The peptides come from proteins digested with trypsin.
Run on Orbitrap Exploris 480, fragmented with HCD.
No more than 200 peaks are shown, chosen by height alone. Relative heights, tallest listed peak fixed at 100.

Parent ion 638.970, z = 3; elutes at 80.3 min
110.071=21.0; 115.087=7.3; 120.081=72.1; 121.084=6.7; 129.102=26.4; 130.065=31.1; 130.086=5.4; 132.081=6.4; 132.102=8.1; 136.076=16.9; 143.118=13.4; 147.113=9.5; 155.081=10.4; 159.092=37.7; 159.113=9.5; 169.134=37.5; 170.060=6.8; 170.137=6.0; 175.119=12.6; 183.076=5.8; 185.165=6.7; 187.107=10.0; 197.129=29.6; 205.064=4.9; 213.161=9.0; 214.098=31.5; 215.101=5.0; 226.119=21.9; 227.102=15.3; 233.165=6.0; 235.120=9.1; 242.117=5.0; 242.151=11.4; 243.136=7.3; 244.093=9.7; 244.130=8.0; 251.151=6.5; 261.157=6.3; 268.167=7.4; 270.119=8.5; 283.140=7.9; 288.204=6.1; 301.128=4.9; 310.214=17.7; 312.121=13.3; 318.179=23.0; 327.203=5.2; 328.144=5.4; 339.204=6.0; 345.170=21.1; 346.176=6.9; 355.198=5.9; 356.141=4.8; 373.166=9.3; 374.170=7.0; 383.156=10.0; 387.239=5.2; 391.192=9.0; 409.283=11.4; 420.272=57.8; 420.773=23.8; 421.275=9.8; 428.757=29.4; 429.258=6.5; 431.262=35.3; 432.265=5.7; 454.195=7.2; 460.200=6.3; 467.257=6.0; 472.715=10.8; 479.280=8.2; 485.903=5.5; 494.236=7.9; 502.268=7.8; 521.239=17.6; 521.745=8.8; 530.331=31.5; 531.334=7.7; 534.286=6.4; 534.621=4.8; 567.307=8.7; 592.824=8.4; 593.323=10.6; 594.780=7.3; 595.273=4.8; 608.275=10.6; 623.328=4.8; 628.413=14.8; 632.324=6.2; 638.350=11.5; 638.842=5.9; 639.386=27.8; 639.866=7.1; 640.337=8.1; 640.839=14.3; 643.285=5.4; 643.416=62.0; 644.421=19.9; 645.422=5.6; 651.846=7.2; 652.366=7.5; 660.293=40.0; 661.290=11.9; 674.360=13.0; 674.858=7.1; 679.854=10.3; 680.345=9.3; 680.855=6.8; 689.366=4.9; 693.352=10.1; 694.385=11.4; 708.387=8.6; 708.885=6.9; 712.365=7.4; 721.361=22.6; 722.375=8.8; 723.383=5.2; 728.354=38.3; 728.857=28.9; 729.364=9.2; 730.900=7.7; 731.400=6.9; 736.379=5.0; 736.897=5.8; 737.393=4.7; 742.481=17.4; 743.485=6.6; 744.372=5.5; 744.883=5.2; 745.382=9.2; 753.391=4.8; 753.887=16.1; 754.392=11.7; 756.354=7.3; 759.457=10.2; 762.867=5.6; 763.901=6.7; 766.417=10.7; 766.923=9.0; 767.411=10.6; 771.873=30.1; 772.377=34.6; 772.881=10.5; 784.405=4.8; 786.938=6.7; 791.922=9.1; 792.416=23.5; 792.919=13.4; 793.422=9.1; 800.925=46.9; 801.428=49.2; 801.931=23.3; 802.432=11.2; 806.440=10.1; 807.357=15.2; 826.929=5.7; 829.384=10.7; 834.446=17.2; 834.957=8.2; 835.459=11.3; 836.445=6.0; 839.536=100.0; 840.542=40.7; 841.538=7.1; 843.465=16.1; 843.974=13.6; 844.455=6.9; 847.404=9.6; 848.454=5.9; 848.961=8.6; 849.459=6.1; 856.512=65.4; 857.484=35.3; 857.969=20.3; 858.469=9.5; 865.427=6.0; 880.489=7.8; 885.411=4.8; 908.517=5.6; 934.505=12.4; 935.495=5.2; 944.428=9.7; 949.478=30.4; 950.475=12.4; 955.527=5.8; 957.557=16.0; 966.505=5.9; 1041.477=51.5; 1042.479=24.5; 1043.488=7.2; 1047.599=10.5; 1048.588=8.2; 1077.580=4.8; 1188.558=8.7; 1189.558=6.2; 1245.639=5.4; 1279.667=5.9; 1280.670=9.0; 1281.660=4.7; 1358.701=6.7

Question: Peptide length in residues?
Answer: It has 16 residues.

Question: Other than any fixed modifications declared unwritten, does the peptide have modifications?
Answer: No, none.

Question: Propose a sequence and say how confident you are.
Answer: WWSPGLFPHFPGDSER [confident]

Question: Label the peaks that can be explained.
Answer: [(110.071, "immonium H"), (120.081, "immonium F"), (121.084, "immonium F isotope"), (159.092, "immonium W"), (175.119, "y1"), (268.167, "internal PGL"), (318.179, "internal GLF"), (345.170, "a2"), (346.176, "a2 isotope"), (355.198, "internal SPGL"), (373.166, "b2"), (391.192, "y3"), (460.200, "b3"), (472.715, "y8^2"), (485.903, "y13^3"), (521.239, "y9^2"), (521.745, "y9^2 isotope"), (594.780, "y10^2"), (660.293, "y6"), (728.354, "y13^2"), (728.857, "y13^2 isotope"), (729.364, "y13^2 2nd isotope"), (762.867, "b13^2"), (771.873, "y14^2"), (772.377, "y14^2 isotope"), (772.881, "y14^2 2nd isotope"), (807.357, "y7"), (944.428, "y8"), (1041.477, "y9"), (1042.479, "y9 isotope"), (1043.488, "y9 2nd isotope"), (1188.558, "y10"), (1189.558, "y10 isotope")]